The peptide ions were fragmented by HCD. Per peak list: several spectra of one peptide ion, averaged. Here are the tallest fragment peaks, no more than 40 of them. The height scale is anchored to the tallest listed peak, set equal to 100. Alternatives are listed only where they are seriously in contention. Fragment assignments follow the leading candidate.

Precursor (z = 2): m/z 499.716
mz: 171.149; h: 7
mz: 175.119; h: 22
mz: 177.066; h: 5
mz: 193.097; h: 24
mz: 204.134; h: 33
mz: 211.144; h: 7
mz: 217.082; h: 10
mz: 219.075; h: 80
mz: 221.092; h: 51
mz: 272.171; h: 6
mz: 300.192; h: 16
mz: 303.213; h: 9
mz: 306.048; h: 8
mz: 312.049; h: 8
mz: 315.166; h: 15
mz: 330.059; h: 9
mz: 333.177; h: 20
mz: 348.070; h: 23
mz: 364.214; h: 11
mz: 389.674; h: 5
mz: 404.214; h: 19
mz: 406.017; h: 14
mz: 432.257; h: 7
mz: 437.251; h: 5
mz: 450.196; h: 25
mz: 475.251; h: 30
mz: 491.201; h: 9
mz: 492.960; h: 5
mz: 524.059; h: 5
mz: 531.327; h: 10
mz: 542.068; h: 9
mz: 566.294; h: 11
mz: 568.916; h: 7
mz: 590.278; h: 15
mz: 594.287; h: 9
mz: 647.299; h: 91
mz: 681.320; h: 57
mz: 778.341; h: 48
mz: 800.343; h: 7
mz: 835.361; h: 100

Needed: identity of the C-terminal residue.
Lysine, i.e. K.

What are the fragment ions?
204.134 [y2 +GK], 333.177 [y3 +E], 404.214 [y4 +A], 475.251 [y5 +A], 590.278 [y6 +D], 647.299 [y7 +G], 778.341 [y8 +M], 389.674 [y8(2+)], 835.361 [y9 +G], 221.092 [b2 +YG], 315.166 [y3-H2O], 193.097 [a2], 491.201 [parent-NH3(2+)]

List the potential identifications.
1) YGMGDAAEGK (prob. 0.99)

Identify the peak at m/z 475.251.
m/z 475.251 = y5; the last 5 residues (AAEGK), charge 1+.

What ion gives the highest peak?
The signal at m/z 835.361 corresponds to y9, namely the last 9 residues (GMGDAAEGK), charge 1+.

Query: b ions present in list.
b2.